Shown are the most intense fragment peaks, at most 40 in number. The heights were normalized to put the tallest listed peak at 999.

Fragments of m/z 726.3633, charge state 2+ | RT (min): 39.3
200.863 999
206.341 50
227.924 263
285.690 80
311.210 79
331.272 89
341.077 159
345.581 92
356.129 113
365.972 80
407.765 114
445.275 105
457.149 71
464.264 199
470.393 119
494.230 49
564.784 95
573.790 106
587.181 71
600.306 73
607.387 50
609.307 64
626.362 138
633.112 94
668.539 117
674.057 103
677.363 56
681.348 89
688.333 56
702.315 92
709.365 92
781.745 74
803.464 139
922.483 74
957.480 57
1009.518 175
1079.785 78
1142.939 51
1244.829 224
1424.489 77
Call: SFAHSSFQ[+0.9840]VALQ[+0.9840]K (prob. 65%)
Neutral mass: 1450.712 Da
Ion assignments: y8 at 922.48, y9 at 1009.52, y10 2+ at 573.79, y11 2+ at 609.31, y10-H2O 2+ at 564.78, y11-H2O 2+ at 600.31

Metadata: Sample species: Bombyx mori. Proteogenomic reannotation of the silkworm genome using about 9.8 million mass spectra pooled from earlier proteomics analyses of many silkworm tissues (silk glands, gonads, head, brain, endocrine glands, hemolymph, fat body, embryo) of domestic silkworm and posterior silk gland of wild silkworm. Spectra were searched to find new genes, splice variants and corrected gene models. Protease used: trypsin. Instrument used: LTQ Orbitrap.